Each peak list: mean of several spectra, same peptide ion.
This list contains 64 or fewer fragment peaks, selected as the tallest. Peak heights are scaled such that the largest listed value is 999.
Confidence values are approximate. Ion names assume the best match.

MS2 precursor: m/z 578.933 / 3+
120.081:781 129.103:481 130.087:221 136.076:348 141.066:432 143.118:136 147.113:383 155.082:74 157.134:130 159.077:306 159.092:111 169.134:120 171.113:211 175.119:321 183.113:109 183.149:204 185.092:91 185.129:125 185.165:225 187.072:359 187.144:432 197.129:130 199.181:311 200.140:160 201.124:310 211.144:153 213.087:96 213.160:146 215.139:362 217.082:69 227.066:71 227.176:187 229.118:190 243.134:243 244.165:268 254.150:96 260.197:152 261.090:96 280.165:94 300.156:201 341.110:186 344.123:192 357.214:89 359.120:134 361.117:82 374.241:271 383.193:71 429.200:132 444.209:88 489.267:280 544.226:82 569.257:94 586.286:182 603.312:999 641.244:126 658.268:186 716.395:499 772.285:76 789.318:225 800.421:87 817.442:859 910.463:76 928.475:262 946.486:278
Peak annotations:
m/z 147.11: y1 +K
m/z 260.20: y2 +L
m/z 374.24: y3 +N
m/z 489.27: y4 +D
m/z 603.31: y5 +N
m/z 716.40: y6 +L
m/z 817.44: y7 +T
m/z 946.49: y8 +E
m/z 187.07: b2 +AD
m/z 300.16: b3 +L
m/z 429.20: b4 +E
m/z 544.23: b5 +D
m/z 658.27: b6 +N
m/z 129.10: y1-H2O
m/z 130.09: y1-NH3
m/z 357.21: y3-NH3
m/z 586.29: y5-NH3
m/z 800.42: y7-NH3
m/z 928.48: y8-H2O
m/z 641.24: b6-NH3
m/z 772.29: b7-NH3
m/z 159.08: a2
m/z 187.14: int TL-CO
m/z 197.13: int TL-H2O
m/z 201.12: int DL-CO
m/z 215.14: int TL
m/z 229.12: int DL
m/z 243.13: int LE
m/z 261.09: int ME
m/z 341.11: int EDN-H2O
m/z 344.12: int NDN
m/z 359.12: int EDN
m/z 361.12: int DNM
m/z 444.21: int TLND
First choice: ADLEDNMETLNDNLK
ID confidence: confident
Molecular formula: C70H115N19O30S; Intensity explained: 62%; Bonds covered: 13 of 14; Order taken from the database: A1-D2

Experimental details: Taxonomy: Escherichia coli. Fragmentation by HCD.